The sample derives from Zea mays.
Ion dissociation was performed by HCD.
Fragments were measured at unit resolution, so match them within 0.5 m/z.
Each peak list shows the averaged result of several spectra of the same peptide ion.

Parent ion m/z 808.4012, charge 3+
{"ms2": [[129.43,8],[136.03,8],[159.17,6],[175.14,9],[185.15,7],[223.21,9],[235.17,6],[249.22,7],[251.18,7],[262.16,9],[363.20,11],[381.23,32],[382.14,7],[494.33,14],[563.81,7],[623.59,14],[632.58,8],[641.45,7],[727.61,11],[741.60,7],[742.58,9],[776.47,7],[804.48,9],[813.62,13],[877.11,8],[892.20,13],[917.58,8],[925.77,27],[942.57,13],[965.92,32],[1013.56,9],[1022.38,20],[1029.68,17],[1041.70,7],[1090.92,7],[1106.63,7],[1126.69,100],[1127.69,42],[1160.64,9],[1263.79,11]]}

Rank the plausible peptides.
DQHIFWDAFHPSEAANIIVGR
Probability: 0.99

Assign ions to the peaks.
159.17 W immonium, 175.14 y1+, 363.20 b3-H2O+, 381.23 b3+, 382.14 b3+ isotope, 494.33 b4+, 563.81 y11++, 632.58 y12++, 641.45 b5+, 727.61 y19+++, 742.58 y7+, 813.62 y8+, 877.11 b15++, 892.20 y16++, 942.57 y9+ or b7+, 965.92 y17++, 1013.56 b8+, 1022.38 y18++, 1029.68 y10+, 1090.92 y19++, 1126.69 y11+, 1127.69 y11+ isotope, 1160.64 b9+, 1263.79 y12+

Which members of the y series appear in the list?
y1, y7, y8, y10, y11, y12, y16, y17, y18 and y19.

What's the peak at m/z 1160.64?
m/z 1160.64 is labelled b9+, which refers to the first 9 residues (DQHIFWDAF), charge 1+.